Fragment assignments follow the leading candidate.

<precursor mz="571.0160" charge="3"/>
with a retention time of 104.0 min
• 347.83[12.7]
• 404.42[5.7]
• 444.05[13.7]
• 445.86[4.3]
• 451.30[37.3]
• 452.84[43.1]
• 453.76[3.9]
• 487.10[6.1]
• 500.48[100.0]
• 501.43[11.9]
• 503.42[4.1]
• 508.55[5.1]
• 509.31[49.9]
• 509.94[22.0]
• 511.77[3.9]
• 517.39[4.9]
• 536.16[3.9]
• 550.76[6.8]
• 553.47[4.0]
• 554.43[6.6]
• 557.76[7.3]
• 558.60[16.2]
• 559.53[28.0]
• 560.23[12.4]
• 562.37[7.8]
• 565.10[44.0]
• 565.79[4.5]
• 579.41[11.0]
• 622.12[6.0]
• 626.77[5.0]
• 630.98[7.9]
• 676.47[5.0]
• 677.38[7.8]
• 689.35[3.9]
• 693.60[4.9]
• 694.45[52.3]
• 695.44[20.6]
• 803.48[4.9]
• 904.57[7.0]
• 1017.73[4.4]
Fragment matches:
ion	m/z
b7-H2O^2	500.48
y3	694.45
b7^2	509.31
parent-H2O^3	565.10
b6^2	452.84
y1	451.30
y3 M+1	695.44
b6-H2O^2	444.05
y3^2	347.83
y2	579.41
b9^2	630.98
y2-NH3	562.37
y3-NH3	677.38
b6	904.57
y4^2	404.42
y3-H2O	676.47
b2	517.39
b5	803.48
b7	1017.73
b4	689.35
y6^2	511.77
Match: (tmtpro)-LVTANTIDQK(tmtpro)
Certainty: almost certain
Mods: a TMTpro tag on the N-terminus and a TMTpro tag on K10; Formula: C63[13C]14H133N15[15N]4O23; Precursor error: +5.2 ppm; Bond coverage: 7 of 9; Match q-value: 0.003; Protein's organism: Homo sapiens; Stretches of unproven order: L1-V2, T3-A4

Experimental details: The sample was obtained from Homo sapiens. Digestion of the proteins employed trypsin. The peptide ions were fragmented by CID; the mass spectrometer was Orbitrap Fusion. Fragment masses are of low resolution, good to about 0.5 m/z.